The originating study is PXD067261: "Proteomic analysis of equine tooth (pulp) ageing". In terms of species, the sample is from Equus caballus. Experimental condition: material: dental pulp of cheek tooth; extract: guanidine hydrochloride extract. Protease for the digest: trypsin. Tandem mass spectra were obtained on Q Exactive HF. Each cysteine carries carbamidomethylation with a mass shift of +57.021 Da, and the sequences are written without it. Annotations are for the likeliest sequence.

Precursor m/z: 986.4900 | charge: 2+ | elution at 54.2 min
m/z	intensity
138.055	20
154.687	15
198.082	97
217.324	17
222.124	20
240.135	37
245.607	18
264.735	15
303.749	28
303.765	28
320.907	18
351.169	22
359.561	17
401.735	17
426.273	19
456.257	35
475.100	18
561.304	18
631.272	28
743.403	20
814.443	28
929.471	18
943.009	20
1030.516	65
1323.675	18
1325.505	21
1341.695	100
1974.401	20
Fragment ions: y13 at 1341.695 | y10 at 1030.516 | b2 at 240.135 | y4 at 456.257 | y8 at 814.443 | b5 at 631.272 | b3-18 at 351.169 | y7 at 743.403 | b2-18 at 222.124 | y13-18 at 1323.675 | y9 at 929.471
Sequence: [Gln->pyro-Glu]-QKEFDPTITDASLSPPSR - 90%
PTMs: cyclisation to pyroglutamate on the N-terminus; Formula: C86H134N22O31; Monoisotopic mass: 1970.9585 Da; Matched intensity: 49%; Backbone bonds with an ion: 7 of 17; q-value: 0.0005; Organism: Equus caballus; Precursor neutral mass: 1970.965 Da; Residues whose order the peaks leave open: Q1-K2, E3-D5, P6-I8, S12-S14, P15-R18